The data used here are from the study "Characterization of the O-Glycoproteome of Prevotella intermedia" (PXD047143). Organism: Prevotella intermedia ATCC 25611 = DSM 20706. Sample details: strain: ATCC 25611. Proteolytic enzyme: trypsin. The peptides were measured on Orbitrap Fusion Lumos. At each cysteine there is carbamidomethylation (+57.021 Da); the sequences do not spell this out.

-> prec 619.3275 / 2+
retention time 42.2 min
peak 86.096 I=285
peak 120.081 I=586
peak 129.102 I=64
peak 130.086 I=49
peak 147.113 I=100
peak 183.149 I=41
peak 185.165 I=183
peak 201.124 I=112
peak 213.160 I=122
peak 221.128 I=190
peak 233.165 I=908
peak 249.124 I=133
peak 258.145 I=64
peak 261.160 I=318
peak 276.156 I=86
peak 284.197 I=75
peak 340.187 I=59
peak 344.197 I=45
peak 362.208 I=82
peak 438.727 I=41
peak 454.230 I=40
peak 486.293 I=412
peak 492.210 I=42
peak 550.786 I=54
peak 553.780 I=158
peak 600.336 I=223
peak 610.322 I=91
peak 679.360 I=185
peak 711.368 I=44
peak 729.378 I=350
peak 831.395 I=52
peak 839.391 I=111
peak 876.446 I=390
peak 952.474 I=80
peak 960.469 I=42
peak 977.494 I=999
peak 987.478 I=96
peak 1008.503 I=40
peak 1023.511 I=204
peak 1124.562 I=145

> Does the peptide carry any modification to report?
Modifications to report: none.

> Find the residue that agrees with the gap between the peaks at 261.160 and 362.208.
They sit 101.048 apart, and that matches threonine (T) (residue mass 101.048).

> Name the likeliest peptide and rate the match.
LFTFENPIEK
Reliability: confident

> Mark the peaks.
147.11 y1
276.16 y2
486.29 y4
600.34 y5
729.38 y6
876.45 y7
438.73 y7(2+)
977.49 y8
1124.56 y9
261.16 b2
362.21 b3
129.10 y1-H2O
130.09 y1-NH3
258.15 y2-H2O
711.37 y6-H2O
960.47 y8-NH3
553.78 y9-H2O(2+)
344.20 b3-H2O
233.17 a2
610.32 parent-H2O(2+)
221.13 internal FT-CO
249.12 internal FT
340.19 internal PIE
454.23 internal ENPI
492.21 internal TFEN
86.10 imm L/I
120.08 imm F
Likely also present: VIALCPIMYR [z=2] - b2 213.16, b3 284.20, y5 679.36, y6 839.39, y7 952.47, y8 1023.51